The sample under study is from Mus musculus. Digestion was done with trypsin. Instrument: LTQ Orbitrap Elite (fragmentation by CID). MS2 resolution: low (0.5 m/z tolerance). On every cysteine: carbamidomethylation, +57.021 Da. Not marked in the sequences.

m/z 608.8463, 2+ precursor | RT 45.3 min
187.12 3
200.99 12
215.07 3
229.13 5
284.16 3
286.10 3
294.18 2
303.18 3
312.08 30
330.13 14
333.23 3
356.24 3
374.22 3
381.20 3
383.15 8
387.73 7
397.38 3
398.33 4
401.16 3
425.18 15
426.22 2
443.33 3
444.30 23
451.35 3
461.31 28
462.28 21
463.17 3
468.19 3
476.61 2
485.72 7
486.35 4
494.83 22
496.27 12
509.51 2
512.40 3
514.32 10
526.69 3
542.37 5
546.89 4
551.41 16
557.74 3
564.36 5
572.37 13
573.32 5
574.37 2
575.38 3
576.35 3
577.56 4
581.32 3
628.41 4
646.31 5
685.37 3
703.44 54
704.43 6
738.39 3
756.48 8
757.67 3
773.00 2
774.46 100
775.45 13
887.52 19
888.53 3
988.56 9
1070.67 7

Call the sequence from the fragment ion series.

Taking the precursor at m/z 608.8463 with its charge of 2+, we get a neutral mass of 1215.678 Da.

Stepping through the y ions from the C-terminus, beginning from water plus a proton (19.018):
y2 303.18: +284.16 = a gap that may be F + H, or H + M(+15.99), or K/Q + R (this step gives no order)
y3 374.22: +71.04 = A
y4 461.31: +87.09 = S
y6 703.44: +242.13 = a gap that may be E + L/I, or K/Q + N (this step gives no order)
y7 774.46: +71.02 = A
y8 887.52: +113.06 = L/I
y9 988.56: +101.04 = T
Interval from the last y ion to the full peptide (MH+): 228.13 = a gap that may be D + L/I, or E + V, or M + P, or N + N (this step gives no order)

With a proton (1.007) as the starting point, the b ladder from the N-terminus reads:
b2 229.13: +228.12 = a gap that may be D + L/I, or E + V, or M + P, or N + N (this step gives no order)
b3 330.13: +101.00 = T
b5 514.32: +184.19 = a gap that may be A + L/I, or P + S (this step gives no order)
b? 1070.67: +556.35 = residues not identified by this step
Last b ion to whole peptide (MH+, less water): 128.00 = K/Q

Between the cleavages of b 1070.67 and y 303.18, by the precursor mass: 156.16 = R

Sequence with mass gaps: [gap 228.12]TLA[gap 242.13]SAR(K/Q). Any L could be I.

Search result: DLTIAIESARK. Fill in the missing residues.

228.12 Da is DL, whose residues add up to 228.111.
242.13 Da is IE, whose residues add up to 242.127.
Whole peptide: calculated 1215.682 Da, measured 1215.678.

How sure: 0.99
Explained peaks: y7 = 774.46, y6 = 703.44, b3-18 = 312.08, y4 = 461.31, y4-17 or y8^2 = 444.30, y9^2 = 494.83, y8 = 887.52, y10^2 = 551.41, b4-18 = 425.18, b3 = 330.13, y5-18 = 572.37, y7 isotope = 775.45, b5-18 = 496.27, a2 = 200.99, b5 = 514.32, y9 = 988.56, b7 or y7-18 = 756.48, b10 = 1070.67, y7^2 = 387.73, y6 isotope = 704.43, b2 = 229.13, y3-18 = 356.24, y3 = 374.22, b7-18 = 738.39, y8 isotope = 888.53, y2 = 303.18, y6-18 = 685.37, b4-18 isotope = 426.22